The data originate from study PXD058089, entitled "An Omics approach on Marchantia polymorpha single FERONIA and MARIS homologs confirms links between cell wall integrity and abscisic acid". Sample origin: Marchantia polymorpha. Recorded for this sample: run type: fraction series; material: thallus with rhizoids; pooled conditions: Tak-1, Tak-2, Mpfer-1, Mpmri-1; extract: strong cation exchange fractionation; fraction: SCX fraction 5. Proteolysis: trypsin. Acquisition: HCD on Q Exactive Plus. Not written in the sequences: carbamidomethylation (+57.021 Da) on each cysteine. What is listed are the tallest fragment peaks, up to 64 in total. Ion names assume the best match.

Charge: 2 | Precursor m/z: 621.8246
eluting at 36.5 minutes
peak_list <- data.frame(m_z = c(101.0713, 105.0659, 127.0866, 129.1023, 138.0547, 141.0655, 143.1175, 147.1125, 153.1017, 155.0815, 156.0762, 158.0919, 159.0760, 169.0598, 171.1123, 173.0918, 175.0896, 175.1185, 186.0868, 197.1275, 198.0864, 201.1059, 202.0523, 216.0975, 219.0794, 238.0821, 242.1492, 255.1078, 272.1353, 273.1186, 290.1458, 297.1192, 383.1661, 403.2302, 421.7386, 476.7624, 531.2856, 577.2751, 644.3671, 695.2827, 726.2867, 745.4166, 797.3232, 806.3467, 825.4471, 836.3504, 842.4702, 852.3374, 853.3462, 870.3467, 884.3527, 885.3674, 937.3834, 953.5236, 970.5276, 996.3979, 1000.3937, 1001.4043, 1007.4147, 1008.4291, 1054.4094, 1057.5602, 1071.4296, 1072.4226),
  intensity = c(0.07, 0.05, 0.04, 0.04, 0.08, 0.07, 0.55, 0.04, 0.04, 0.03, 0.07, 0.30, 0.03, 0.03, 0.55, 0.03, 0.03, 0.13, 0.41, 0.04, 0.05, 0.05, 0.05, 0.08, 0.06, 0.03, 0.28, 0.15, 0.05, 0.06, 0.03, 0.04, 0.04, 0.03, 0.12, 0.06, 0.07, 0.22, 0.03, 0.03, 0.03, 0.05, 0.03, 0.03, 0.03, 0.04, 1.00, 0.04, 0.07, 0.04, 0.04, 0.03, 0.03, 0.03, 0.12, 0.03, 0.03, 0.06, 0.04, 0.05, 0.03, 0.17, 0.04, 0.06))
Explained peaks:
842.4702,y7
186.0868,b2
158.0919,a2
242.1492,IQ internal
1057.5602,y9
255.1078,b3-18
175.1185,y1
421.7386,y7(2+)
970.5276,y8
216.0975,SQ internal
101.0713,immonium Q
531.2856,y4
141.0655,AS-18 internal
273.1186,b3
476.7624,y8-18(2+)
745.4166,y6
198.0864,SQ-18 internal
383.1661,b4-18
169.0598,b2-17
403.2302,y3
159.0760,AS internal
644.3671,y5
825.4471,y7-17
What it could be:
  NASQPTIQVER, probability 99%
Mods: none
Calculated mass: 1241.6364 Da
Mass error: -1.4 ppm
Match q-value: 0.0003
Source protein: glycine--tRNA ligase (AXG93_4804s1110, A0A176VQ75)
Position in protein: 523-533
Observed mass: 1241.635 Da